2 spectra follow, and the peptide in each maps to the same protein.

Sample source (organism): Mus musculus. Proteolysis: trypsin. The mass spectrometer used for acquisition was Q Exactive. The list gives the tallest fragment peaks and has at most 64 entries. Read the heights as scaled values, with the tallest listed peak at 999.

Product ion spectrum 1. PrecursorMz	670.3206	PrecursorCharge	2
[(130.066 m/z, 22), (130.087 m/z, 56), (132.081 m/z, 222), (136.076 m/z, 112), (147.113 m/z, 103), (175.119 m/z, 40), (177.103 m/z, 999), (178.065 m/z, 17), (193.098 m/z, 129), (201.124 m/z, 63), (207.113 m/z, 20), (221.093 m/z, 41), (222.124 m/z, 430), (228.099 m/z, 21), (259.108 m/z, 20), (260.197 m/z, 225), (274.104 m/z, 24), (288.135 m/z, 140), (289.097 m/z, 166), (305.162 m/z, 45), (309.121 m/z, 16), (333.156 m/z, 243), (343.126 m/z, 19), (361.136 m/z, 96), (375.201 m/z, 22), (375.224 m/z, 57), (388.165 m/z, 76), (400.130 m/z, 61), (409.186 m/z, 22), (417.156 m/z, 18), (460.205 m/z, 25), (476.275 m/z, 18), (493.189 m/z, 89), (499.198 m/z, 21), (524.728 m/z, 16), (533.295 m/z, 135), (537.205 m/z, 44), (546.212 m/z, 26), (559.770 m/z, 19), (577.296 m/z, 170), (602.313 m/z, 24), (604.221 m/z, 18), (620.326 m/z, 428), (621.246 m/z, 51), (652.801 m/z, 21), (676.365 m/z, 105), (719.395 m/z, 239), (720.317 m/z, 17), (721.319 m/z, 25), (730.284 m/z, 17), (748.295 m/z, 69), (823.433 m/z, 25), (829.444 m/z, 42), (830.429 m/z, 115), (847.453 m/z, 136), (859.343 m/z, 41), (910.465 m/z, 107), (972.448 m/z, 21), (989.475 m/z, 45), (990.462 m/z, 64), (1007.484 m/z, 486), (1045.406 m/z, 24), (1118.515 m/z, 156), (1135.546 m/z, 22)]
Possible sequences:
1. (cam)-FQC(cam)QVSGTDLK (prob. 85%)
2. another sequence or form (prob. 15%)
Annotated peaks: 130.09 (y1-NH3+), 147.11 (y1+), 177.10 (a1+), 260.20 (y2+), 274.10 (internal-GTD), 289.10 (internal-QC(cam)), 305.16 (a2+), 333.16 (b2+), 361.14 (internal-SGTD), 375.22 (y3+), 388.17 (internal-C(cam)QV), 417.16 (internal-QC(cam)Q), 476.28 (y4+), 493.19 (b3+), 533.30 (y5+), 602.31 (y6-H2O+), 604.22 (b4-NH3+), 620.33 (y6+), 621.25 (b4+), 719.40 (y7+), 720.32 (b5+), 829.44 (y8-H2O+), 830.43 (y8-NH3+), 847.45 (y8+), 989.48 (y9-H2O+), 990.46 (y9-NH3+), 1007.48 (y9+), 1118.52 (y10-NH3+), 1135.55 (y10+)

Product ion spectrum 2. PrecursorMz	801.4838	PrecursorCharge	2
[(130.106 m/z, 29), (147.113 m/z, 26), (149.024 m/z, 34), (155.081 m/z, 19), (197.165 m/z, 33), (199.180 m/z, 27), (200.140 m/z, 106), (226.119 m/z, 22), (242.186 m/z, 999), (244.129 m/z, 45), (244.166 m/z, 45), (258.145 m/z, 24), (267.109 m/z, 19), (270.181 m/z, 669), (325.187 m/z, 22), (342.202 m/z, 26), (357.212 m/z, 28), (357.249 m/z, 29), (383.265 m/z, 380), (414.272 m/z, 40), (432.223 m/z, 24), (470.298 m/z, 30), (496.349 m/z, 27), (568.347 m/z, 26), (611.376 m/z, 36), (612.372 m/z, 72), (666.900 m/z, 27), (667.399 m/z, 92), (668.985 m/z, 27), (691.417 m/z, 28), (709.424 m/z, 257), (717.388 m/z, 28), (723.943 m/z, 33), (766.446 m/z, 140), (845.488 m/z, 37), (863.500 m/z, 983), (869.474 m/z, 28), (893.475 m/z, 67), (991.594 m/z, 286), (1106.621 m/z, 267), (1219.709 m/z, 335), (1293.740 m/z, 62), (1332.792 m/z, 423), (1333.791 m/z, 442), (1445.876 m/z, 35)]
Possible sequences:
1. (cam)-VIILDKPGPPTGPIK (prob. 85%)
2. another sequence or form (prob. 15%)
Annotated peaks: 147.11 (y1+), 155.08 (internal-PG), 242.19 (a2+), 244.13 (internal-DK), 270.18 (b2+), 342.20 (internal-ILD), 357.21 (internal-LDK), 357.25 (y3+), 383.27 (b3+), 414.27 (y4+), 470.30 (internal-ILDK), 496.35 (b4+), 611.38 (b5+), 612.37 (y6+), 666.90 (y13++), 691.42 (y7-H2O+), 709.42 (y7+), 766.45 (y8+), 845.49 (y9-H2O+), 863.50 (y9+), 991.59 (y10+), 1106.62 (y11+), 1219.71 (y12+), 1332.79 (y13+), 1333.79 (y13+ isotope), 1445.88 (y14+)

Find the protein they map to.
Titin (Ttn, A2ASS6).